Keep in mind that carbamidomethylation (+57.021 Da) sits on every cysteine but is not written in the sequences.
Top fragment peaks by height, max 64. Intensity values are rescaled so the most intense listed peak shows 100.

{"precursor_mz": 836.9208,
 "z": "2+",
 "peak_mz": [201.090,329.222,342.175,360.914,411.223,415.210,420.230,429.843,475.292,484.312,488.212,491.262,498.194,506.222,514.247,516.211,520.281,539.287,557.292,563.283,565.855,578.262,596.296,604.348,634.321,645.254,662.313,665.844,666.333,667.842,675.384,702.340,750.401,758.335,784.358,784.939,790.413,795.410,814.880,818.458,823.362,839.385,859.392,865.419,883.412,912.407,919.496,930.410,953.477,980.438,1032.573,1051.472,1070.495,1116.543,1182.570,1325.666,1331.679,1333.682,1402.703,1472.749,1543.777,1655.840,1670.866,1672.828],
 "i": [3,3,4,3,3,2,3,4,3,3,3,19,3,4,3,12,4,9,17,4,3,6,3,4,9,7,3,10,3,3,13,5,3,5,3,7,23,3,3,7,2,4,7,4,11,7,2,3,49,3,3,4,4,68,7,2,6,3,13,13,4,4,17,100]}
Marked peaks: 420.230 y3 +CLK, 491.262 y4 +A, 604.348 y5 +I, 675.384 y6 +A, 790.413 y7 +D, 953.477 y8 +Y, 1116.543 y9 +Y, 665.844 y10^2 +K[hydroxyisobutyryl], 1472.749 y12 +AA, 1543.777 y13 +A, 201.090 b2 +EA, 557.292 b5 +AAK[hydroxyisobutyryl], 883.412 b7 +YY, 1182.570 b10 +DAI, 539.287 b5-H2O, 702.340 b6-H2O, 865.419 b7-H2O, 980.438 b8-H2O, 1051.472 b9-H2O, 1672.828 precursor, 520.281 int(AAK[hydroxyisobutyryl]Y)
Top hit: EAAAK[hydroxyisobutyryl]YYDAIACLK 90%
Molecular formula: C75H117N17O24S; Error: +5.5 ppm; Bond coverage: 10 of 13; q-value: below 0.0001; Protein's organism: Mus musculus; Order not shown by the fragments: C12-K14

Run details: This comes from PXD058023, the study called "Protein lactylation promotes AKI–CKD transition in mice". Species: Mus musculus. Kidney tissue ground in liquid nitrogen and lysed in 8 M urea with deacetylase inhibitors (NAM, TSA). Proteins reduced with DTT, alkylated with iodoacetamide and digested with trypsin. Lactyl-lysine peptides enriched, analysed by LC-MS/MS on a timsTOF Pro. Recorded for this sample: material: kidney. The protein sample was treated with trypsin for digestion. Instrument used: timsTOF Pro. Processing: isotope clusters collapsed and converted to charge 1; other peaks left as measured.